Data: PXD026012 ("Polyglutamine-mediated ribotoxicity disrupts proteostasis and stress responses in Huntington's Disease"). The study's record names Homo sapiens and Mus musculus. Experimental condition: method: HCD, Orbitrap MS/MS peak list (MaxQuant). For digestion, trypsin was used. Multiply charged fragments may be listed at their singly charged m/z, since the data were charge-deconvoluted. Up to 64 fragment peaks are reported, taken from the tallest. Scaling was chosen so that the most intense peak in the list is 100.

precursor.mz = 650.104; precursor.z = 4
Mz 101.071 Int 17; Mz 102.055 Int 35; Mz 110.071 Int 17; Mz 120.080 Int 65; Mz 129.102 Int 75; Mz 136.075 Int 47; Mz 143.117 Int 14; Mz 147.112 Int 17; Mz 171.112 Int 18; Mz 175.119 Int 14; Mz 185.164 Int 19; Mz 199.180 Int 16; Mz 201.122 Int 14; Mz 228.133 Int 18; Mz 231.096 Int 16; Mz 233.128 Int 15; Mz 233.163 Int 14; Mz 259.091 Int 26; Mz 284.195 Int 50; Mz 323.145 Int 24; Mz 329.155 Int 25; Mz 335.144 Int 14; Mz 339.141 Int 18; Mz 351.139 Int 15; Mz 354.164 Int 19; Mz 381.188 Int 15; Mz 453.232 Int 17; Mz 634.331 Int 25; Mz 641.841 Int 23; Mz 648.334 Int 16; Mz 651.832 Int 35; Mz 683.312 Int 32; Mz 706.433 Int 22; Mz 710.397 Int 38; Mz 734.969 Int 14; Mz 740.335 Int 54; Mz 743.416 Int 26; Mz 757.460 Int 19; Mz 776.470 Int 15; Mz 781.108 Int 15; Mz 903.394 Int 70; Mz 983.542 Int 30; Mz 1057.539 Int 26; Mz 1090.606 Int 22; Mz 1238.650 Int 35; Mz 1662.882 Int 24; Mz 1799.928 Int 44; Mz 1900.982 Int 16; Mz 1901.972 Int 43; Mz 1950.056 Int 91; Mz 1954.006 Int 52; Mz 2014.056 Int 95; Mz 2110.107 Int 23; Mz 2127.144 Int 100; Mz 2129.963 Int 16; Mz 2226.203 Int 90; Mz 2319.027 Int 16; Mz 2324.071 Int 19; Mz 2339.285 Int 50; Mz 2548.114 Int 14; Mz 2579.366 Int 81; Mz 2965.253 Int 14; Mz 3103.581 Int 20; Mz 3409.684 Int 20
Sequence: EEIVLLTHGDSVDKVADGFKVVAR (prob. 90%)
PTMs: none | Bonds covered: 9 of 23 | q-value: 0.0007 | From protein: GMP synthase [glutamine-hydrolyzing] (Gmps, Q3THK7) | Protein positions: 146-169 | Taxon: Mus musculus | Observed mass: 2596.387 Da | Order not fixed by the main ion series: G9-D17, G18-A23
Explained peaks:
y_20: 2127.144
y_19: 2014.056
y_21: 2226.203
Imm-F: 120.080
y_22: 2339.285
y_17: 1799.928
a_1: 102.055
b_2: 259.091
y_18+++: 634.331
y_16: 1662.882
y_20-NH3: 2110.107
b_3-H2O: 354.164
b_4-H2O: 453.232
Imm-H: 110.071
y_18: 1900.982
a_2: 231.096
y_7: 776.470
y_1: 175.119